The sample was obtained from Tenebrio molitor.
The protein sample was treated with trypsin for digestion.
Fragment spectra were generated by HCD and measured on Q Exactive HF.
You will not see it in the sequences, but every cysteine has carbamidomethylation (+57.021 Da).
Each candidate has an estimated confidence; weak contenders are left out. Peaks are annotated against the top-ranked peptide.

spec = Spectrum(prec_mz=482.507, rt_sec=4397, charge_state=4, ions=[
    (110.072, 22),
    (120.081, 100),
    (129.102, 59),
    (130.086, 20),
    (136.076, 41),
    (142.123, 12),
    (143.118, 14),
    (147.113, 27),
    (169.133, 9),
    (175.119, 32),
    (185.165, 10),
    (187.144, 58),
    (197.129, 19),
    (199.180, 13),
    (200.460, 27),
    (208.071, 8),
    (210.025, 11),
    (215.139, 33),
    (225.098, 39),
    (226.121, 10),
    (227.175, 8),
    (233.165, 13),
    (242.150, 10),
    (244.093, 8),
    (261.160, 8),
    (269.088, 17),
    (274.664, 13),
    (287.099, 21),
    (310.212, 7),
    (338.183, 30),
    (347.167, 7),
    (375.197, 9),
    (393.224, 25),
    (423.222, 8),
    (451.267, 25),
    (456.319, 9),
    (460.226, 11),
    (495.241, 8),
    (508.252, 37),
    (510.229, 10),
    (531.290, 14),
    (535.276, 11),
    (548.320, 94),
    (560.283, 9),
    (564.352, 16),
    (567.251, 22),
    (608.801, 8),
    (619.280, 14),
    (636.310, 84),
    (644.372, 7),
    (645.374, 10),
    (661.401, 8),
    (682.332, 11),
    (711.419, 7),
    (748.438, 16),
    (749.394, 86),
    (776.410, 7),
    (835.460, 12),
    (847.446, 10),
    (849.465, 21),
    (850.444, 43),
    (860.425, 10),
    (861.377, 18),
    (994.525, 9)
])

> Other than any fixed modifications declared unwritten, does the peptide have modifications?
No modifications to list.

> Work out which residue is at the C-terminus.
K = lysine.

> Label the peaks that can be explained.
y1 +K: 147.113
y3 +FE: 423.222
y4 +H: 560.283
y7 +GED: 861.377
y8^2 +K: 495.241
y10^2 +LN: 608.801
y11^2 +F: 682.332
b2 +SH: 225.098
b3 +L: 338.183
b4 +L: 451.267
b5 +L: 564.352
b6 +F: 711.419
y1-H2O: 129.102
y1-NH3: 130.086
imm. H: 110.072
imm. F: 120.081

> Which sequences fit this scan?
SHLLLFLNKGEDHFEK
How sure: almost certain

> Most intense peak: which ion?
That peak, m/z 120.081, is imm. F: the immonium ion of phenylalanine.

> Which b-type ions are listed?
b2, b3, b4, b5 and b6.

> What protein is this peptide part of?
Protein disulfide-isomerase (GEV33_011482, A0A8J6HC11), residues 255 to 270.

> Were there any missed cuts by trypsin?
Yes: after K9 (1 in all).